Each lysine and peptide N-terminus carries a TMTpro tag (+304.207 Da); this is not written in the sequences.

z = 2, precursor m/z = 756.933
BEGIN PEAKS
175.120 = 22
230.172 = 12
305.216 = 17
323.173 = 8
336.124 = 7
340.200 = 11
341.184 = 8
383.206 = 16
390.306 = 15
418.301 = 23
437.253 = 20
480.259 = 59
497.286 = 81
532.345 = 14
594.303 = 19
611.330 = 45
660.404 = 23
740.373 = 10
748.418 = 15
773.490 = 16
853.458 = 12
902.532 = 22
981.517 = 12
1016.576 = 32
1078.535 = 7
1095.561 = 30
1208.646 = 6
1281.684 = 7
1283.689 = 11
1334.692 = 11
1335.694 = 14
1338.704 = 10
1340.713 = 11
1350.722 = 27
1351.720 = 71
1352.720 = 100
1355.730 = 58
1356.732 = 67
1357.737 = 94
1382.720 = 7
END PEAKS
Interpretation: LNQLENPPQR [0.99]
Formula: C59[13C]7H110N18[15N]2O20; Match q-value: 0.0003; Source protein: Actin-associated protein FAM107A (Fam107a, Q78TU8); Location: 107-116; Protein's organism: Mus musculus; Observed mass: 1511.851 Da; Order taken from the database: P7-Q9
Marked peaks: y1 at 175.12, y4 at 497.29, y5 at 611.33, y6 at 740.37, y7 at 853.46, y8 at 981.52, y9 at 1095.56, b1 at 418.30, b2 at 532.35, b3 at 660.40, b4 at 773.49, b5 at 902.53, b6 at 1016.58, y3-NH3 at 383.21, y4-NH3 at 480.26, y5-NH3 at 594.30, y9-NH3 at 1078.54, a1 at 390.31, p-NH3 2+ at 748.42, internal PPQ at 323.17, whole tag at 305.22

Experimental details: Biological source: Mus musculus. Conditions of this sample: run type: fraction series; material: cerebellum; fraction: 64. Proteins were digested with trypsin. Spectra were recorded on Orbitrap Exploris 480 using HCD fragmentation.